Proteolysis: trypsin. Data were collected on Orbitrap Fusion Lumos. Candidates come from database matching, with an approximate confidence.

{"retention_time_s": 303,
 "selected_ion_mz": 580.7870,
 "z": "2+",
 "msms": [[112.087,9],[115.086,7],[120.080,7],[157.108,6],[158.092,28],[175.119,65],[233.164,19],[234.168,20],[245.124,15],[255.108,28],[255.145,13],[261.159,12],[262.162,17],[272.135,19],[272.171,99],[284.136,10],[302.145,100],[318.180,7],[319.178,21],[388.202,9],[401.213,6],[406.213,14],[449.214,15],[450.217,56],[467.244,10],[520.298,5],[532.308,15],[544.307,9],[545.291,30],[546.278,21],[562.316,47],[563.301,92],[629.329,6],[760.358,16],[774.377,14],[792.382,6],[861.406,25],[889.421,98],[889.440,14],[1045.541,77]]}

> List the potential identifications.
DRPYVEEPR - 99%

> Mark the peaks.
112.087,Imm-R-NH3
157.108,y1-H2O
158.092,y1-NH3
175.119,y1
255.108,b2-NH3
255.145,y2-NH3
272.135,b2
272.171,y2
401.213,y3
629.329,y5
760.358,b6
774.377,y6-H2O
792.382,y6
889.440,y7
1045.541,y8